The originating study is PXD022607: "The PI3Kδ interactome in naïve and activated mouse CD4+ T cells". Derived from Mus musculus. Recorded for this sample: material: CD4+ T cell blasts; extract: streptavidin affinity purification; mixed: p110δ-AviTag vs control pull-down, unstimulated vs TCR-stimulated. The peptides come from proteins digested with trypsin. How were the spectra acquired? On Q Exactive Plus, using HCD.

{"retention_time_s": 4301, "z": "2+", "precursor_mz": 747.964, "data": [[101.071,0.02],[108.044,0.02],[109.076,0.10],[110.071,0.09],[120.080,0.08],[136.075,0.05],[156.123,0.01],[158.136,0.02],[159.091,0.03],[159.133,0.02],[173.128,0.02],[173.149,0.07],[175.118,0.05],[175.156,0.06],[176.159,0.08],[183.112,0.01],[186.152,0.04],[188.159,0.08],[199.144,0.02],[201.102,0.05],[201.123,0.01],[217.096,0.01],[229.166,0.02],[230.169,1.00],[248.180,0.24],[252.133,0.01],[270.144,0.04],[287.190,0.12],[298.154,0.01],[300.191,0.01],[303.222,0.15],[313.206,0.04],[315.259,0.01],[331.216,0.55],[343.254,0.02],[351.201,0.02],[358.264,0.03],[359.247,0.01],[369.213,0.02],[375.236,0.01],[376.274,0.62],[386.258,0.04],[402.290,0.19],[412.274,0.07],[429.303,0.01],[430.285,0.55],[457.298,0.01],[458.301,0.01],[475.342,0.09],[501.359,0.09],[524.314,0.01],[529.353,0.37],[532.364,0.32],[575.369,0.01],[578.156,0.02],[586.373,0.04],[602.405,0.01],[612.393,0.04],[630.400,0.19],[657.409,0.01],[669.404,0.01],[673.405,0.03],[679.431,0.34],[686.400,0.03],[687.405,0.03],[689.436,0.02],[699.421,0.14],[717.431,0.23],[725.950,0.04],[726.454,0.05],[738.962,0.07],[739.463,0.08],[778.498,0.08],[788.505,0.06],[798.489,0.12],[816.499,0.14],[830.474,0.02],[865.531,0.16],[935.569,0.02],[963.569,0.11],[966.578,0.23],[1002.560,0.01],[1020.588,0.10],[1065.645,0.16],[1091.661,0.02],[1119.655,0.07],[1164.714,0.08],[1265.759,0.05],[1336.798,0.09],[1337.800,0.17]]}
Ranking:
#1 [TMT6plex]-TVVTSVFGVK[TMT6plex] (99%)
Modified residues: a TMT 6/10/11-plex tag on the N-terminus and a TMT 6/10/11-plex tag on K10
Elemental formula: C64[13C]8H121N13[15N]2O18
Monoisotopic mass: 1493.9223 Da
Backbone bonds with an ion: 9 of 9
Species: Mus musculus
Residues whose order the peaks leave open: none
Peak identities: 120.080: Imm-F, 173.128: int VT-CO, 183.112: int VT-H2O, 199.144: int VV, 201.123: int VT, 230.169: cleaved tag, 300.191: int VVT, 303.222: a1, 331.216: b1, 358.264: y1-H2O, 359.247: y1-NH3, 376.274: y1, 402.290: a2, 412.274: b2-H2O, 430.285: b2, 475.342: y2, 501.359: a3, 529.353: b3, 532.364: y3, 602.405: a4, 612.393: b4-H2O, 630.400: b4, 679.431: y4, 689.436: a5, 699.421: b5-H2O, 717.431: b5, 738.962: prec-H2O(2+), 739.463: prec-H2O(2+) isotope, 778.498: y5, 788.505: a6, 798.489: b6-H2O, 816.499: b6, 865.531: y6, 935.569: a7, 963.569: b7, 966.578: y7, 1020.588: b8, 1065.645: y8, 1091.661: a9, 1119.655: b9, 1164.714: y9